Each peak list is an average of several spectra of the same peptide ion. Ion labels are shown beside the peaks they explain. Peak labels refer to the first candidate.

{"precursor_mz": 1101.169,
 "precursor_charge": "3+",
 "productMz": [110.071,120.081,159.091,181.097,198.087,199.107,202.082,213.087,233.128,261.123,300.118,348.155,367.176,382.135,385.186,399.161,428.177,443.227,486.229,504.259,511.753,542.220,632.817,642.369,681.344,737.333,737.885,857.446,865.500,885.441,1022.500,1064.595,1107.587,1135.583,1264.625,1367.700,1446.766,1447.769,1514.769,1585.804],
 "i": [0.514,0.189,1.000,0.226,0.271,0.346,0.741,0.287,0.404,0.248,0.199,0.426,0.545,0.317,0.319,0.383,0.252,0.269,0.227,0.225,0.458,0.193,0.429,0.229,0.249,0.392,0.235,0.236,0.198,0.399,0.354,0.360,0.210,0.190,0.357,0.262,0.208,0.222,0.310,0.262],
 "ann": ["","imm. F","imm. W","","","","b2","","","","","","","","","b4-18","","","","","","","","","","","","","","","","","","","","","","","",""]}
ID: SNNTEPTWFPDSQNLAF[Deamidated]TSDQ[Deamidated]AGRPQVYK[Deamidated] (prob. 15%) / SNNTEPTWFPDSQN[Deamidated]LAF[Deamidated]TSDQAGRPQVYK[Deamidated] (prob. 15%) / SNNTEPTWFPDSQ[Deamidated]NLAF[Deamidated]TSDQAGRPQVYK[Deamidated] (prob. 10%) / SNNTEPTWFPDSQNLAF[Deamidated]TSDQAGRPQ[Deamidated]VYK[Deamidated] (prob. 10%)

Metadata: The material is from Escherichia coli. The fragments were produced by HCD.